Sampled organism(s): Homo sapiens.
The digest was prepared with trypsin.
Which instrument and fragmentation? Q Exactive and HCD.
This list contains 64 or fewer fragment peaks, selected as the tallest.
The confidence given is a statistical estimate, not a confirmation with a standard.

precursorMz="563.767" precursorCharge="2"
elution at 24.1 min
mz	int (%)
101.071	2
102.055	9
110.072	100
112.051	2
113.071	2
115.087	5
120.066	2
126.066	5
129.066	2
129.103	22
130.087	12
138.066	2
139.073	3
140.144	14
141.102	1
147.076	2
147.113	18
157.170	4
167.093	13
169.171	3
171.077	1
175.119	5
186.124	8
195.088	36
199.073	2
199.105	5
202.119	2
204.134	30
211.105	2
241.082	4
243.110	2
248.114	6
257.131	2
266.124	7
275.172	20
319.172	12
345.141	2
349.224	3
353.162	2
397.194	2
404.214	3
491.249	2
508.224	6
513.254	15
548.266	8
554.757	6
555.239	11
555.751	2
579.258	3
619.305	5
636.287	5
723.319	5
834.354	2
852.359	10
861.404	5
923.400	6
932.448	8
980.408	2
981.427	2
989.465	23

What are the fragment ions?
147.113 → y1 +K
204.134 → y2 +G
275.172 → y3 +A
404.214 → y4 +E
491.249 → y5 +S
548.266 → y6 +G
619.305 → y7 +A
861.404 → y9 +NQ
932.448 → y10 +A
989.465 → y11 +G
195.088 → b2 +HG
266.124 → b3 +A
508.224 → b5 +NQ
579.258 → b6 +A
636.287 → b7 +G
723.319 → b8 +S
852.359 → b9 +E
923.400 → b10 +A
980.408 → b11 +G
129.103 → y1-H2O
130.087 → y1-NH3
186.124 → y2-H2O
248.114 → b3-H2O
353.162 → b8-H2O^2
834.354 → b9-H2O
167.093 → a2
554.757 → precursor-H2O^2
129.066 → internal GA
243.110 → internal NQ
345.141 → internal AGSE
101.071 → immonium Q
102.055 → immonium E
110.072 → immonium H

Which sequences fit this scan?
* HGANQAGSEAGK | near certain

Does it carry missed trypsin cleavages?
No.

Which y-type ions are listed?
y1, y2, y3, y4, y5, y6, y7, y9, y10 and y11.